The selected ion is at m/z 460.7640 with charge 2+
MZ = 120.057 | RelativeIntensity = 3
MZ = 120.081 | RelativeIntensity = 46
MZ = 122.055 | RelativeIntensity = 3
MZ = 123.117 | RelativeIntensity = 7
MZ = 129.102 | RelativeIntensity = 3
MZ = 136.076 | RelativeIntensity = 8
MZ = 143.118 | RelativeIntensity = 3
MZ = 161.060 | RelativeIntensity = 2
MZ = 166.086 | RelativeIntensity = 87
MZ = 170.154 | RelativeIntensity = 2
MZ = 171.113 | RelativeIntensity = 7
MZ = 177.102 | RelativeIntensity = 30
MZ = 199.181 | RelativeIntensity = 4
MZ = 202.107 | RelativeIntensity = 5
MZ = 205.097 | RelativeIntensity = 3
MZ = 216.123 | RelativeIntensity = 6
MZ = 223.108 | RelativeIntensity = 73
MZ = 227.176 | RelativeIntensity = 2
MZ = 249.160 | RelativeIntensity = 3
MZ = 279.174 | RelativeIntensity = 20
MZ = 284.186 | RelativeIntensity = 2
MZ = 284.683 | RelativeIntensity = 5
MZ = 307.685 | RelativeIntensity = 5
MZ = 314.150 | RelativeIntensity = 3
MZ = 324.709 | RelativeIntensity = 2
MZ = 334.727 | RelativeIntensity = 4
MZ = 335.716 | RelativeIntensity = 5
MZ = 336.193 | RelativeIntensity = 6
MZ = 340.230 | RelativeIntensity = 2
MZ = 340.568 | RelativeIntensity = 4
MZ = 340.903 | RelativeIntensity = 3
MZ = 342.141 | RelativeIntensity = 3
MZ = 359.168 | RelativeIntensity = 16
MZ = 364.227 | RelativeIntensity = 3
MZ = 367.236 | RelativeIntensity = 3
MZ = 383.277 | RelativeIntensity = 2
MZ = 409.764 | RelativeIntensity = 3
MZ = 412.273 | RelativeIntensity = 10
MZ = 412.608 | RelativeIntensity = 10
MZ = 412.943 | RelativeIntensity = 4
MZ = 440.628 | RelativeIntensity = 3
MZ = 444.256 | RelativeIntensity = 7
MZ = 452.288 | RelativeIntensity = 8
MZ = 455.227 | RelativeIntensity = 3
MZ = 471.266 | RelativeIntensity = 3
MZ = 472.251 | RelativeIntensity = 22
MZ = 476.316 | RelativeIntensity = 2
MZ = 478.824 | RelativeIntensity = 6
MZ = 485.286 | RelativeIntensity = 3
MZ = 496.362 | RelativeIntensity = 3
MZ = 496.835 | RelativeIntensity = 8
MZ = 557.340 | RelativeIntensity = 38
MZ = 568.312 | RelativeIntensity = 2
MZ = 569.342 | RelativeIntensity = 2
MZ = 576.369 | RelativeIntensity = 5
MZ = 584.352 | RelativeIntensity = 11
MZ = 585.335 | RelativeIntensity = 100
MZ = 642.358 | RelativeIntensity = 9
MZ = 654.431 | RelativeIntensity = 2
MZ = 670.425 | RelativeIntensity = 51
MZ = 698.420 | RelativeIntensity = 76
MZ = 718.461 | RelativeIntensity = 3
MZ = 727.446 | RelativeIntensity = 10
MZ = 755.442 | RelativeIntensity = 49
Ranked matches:
* SDRLIIGF | 99%
Mass error: +0.8 ppm
Bonds covered: 6 of 7
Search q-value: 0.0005
Species: Homo sapiens
Assigned peaks: 120.08 Imm-F, 143.12 internal-IG-CO, 166.09 y1+, 171.11 internal-IG, 199.18 internal-LI-CO, 205.10 y2-H2O+, 223.11 y2+, 227.18 internal-LI, 336.19 y3+, 342.14 b3-NH3+, 359.17 b3+, 383.28 internal-RLI, 444.26 a4+, 455.23 b4-NH3+, 472.25 b4+, 496.36 internal-RLII, 557.34 a5+, 568.31 b5-NH3+, 585.34 b5+, 670.43 a6+, 698.42 b6+, 718.46 y6+, 727.45 a7+, 755.44 b7+

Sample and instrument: Species sampled: Homo sapiens. Conditions of this sample: extract: HLA-I bound peptides (immunoprecipitation). Data were acquired on peptides that had not been treated with a protease. Instrument: Orbitrap Fusion Lumos (fragmentation by HCD).